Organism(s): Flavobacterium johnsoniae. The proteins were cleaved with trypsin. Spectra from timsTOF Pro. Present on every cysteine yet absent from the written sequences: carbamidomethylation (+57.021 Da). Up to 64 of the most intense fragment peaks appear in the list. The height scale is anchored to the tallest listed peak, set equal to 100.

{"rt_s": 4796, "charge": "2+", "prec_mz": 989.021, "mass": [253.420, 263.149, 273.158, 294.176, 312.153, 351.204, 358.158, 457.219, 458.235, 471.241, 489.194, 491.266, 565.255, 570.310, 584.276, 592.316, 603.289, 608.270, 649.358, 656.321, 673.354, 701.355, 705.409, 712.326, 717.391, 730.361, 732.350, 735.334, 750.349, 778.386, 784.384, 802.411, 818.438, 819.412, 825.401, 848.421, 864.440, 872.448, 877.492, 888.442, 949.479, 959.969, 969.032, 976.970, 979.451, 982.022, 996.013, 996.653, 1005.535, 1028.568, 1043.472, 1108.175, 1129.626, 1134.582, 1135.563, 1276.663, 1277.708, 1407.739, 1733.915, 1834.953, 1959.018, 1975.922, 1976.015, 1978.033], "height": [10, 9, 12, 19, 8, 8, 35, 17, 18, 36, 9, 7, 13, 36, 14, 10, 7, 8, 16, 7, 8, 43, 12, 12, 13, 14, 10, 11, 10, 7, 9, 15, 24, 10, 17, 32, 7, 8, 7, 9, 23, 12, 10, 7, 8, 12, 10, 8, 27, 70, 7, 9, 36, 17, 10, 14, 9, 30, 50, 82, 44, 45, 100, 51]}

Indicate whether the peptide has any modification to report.
No modifications to list.

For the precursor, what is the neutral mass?
With 1.00728 as the proton mass, (m/z − 1.00728) × 2 = 1976.027 Da.

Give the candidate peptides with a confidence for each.
IDEIVMFTPLTVENISR
ID confidence: firm
Alternatives: none

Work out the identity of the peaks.
b3	358.158
b4	471.241
internal IVMF	491.266
b5	570.310
b6	701.355
y6	717.391
y7	818.438
b7	848.421
b8	949.479
y9	1028.568
y10	1129.626
y12	1407.739
Apparently also in the isolation window: QNPIEFIEAGDIGAAVGFK, charge 2, m/z 988.51; its peaks: y3 351.204, y11 1005.535, y12 1134.582, y17 1733.915